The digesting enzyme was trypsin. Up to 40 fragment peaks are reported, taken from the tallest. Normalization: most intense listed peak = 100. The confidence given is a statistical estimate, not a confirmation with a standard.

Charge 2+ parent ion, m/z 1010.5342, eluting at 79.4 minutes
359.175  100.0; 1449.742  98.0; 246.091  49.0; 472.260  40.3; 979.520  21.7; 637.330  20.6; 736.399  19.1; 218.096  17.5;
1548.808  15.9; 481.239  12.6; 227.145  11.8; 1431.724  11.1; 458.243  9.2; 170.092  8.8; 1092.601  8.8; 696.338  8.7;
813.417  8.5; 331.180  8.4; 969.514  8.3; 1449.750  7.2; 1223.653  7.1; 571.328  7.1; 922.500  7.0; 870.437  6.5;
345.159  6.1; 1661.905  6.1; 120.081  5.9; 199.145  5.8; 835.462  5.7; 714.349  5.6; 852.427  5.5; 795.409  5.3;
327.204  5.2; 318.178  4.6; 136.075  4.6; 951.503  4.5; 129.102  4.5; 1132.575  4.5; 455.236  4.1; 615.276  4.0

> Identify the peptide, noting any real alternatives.
NMIIVPEMIGSVVGVYNGK 99%

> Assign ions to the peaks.
y1-H2O 129.10, imm(Y) 136.08, VV internal 199.15, a2 218.10, b2 246.09, y3 318.18, a3 331.18, b3 359.18, b4-NH3 455.24, b4 472.26, y4 481.24, b5 571.33, y6 637.33, y7 736.40, y8 835.46, y9 922.50, y10 979.52, y11 1092.60, y12 1223.65, y14-H2O 1431.72, y14 1449.74, y15 1548.81, y16 1661.91

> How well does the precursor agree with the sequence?
Against the calculated m/z of 1010.5339, the error is +0.3 ppm.

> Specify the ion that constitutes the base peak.
m/z 359.175 is assigned as b3, that is, the first 3 residues (NMI), charge 1+.

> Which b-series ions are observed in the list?
b2, b3, b4 and b5.

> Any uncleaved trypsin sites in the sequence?
It has none.